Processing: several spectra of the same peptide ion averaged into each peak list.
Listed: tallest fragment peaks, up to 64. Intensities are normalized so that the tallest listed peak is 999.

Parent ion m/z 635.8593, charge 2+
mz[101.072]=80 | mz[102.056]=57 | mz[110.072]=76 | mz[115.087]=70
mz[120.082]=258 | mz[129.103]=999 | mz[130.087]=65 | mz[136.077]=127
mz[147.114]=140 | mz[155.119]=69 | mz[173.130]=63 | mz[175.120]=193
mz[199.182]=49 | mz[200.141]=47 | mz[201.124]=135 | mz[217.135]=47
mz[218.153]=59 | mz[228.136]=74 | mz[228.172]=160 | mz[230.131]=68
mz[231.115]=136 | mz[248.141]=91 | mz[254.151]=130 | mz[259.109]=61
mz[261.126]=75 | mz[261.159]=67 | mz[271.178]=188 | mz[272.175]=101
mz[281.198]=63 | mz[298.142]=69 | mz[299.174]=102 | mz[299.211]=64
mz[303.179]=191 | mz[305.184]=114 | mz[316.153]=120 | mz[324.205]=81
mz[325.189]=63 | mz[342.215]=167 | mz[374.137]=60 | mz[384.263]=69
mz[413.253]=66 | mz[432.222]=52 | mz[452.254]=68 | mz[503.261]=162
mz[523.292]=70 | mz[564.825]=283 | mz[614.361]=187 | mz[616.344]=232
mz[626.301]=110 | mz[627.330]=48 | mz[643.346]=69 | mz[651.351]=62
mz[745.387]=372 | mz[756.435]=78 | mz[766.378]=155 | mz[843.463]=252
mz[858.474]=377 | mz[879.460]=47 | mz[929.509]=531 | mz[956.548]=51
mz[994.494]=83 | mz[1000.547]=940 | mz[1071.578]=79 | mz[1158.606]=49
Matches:
- [Carbamyl]-VKAALELAEQR (95%)
Chemical formula: C54H95N17O18 | Calculated mass: 1269.7041 Da | Explained intensity: 47% | Protein's organism: Escherichia coli
Peaks accounted for: 101.07 (immonium Q) | 102.06 (immonium E) | 115.09 (a(1)) | 175.12 (y(1)) | 200.14 (int(KA)) | 254.15 (b(2)-NH3) | 271.18 (b(2)) | 303.18 (y(2)) | 324.21 (b(3)-H2O) | 325.19 (b(3)-NH3) | 342.22 (b(3)) | 384.26 (int(KAAL)) | 413.25 (b(4)) | 432.22 (y(3)) | 503.26 (y(4)) | 564.83 (y(10)(2+)) | 616.34 (y(5)) | 745.39 (y(6)) | 858.47 (y(7)) | 929.51 (y(8)) | 1000.55 (y(9))

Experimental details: Sample from Escherichia coli. The spectra were recorded with HCD fragmentation.